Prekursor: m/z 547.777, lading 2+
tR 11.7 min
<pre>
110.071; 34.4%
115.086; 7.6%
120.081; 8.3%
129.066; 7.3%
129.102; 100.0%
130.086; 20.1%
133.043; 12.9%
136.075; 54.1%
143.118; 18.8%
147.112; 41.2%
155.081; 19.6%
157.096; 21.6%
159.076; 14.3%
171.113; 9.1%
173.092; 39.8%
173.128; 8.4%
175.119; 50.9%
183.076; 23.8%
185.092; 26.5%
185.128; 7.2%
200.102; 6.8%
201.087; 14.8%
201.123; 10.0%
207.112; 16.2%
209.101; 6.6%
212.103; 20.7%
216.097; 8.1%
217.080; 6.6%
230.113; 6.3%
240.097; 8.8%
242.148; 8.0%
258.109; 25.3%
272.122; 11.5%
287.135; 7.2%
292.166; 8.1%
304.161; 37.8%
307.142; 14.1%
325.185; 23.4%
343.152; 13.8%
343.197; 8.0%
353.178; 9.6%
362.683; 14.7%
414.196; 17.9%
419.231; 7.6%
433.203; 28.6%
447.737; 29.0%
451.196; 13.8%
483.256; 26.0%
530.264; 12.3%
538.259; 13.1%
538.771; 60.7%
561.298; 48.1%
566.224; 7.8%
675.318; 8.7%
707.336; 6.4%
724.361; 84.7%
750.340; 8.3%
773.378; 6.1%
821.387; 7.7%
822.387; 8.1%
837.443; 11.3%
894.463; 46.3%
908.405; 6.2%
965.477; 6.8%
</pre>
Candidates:
- EAGLYKEER (99%)
Chemical formula: C47H75N13O17
Theoretical neutral mass: 1093.5404 Da
Bonds covered: 8 of 8
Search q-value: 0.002
Observed mass: 1093.539 Da
Residues whose order the peaks leave open: none
Annotation: 129.07 = internal-AG, 136.08 = imm Y, 143.12 = internal-GL-CO, 171.11 = internal-GL, 173.09 = a2+, 175.12 = y1+, 183.08 = b2-H2O+, 201.09 = b2+, 230.11 = a3+, 240.10 = b3-H2O+, 242.15 = internal-AGL, 258.11 = b3+, 287.14 = y2-NH3+, 292.17 = internal-YK, 304.16 = y2+, 353.18 = b4-H2O+, 362.68 = y5++, 433.20 = y3+, 447.74 = y7++, 483.26 = y8++, 538.77 = p-H2O++, 561.30 = y4+, 707.34 = y5-NH3+, 724.36 = y5+, 773.38 = b7-H2O+, 837.44 = y6+, 894.46 = y7+

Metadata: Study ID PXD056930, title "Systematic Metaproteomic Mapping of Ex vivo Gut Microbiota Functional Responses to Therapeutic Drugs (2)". The protease here was trypsin. Instrument: Orbitrap Exploris 480 (fragmentation by HCD).